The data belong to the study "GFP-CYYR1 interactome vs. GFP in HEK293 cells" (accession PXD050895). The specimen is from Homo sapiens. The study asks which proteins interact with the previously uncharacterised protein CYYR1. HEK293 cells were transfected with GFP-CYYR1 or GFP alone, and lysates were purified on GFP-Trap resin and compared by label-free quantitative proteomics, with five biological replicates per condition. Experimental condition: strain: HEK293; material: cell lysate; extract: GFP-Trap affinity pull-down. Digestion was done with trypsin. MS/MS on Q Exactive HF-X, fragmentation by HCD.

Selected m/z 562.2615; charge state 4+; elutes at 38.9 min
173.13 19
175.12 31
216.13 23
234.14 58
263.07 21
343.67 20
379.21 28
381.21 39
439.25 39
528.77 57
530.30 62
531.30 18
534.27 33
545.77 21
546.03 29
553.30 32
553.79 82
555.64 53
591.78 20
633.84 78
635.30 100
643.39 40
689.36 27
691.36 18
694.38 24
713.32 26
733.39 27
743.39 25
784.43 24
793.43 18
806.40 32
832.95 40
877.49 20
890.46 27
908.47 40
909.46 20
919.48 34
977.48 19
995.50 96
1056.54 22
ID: QM(+15.99)EKDETVSDCSPHIANIGR - very likely, 90%
Calculated mass: 2245.0103 Da | Mass error: +2.9 ppm | Bond coverage: 7 of 19 | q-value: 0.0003 | Organism: Homo sapiens
Fragment annotation: [(175.12, "y1"), (439.25, "y8 2+"), (530.30, "y5"), (534.27, "y10 2+"), (591.78, "y11 2+"), (635.30, "y12 2+"), (643.39, "y6")]
Likely also present: KSDVEAIFSK (2+, m/z 562.30): b2 216.13, y2 234.14, y3 381.21, y6 694.38, b7 743.39, b8 890.46, y8 908.47, y9 995.50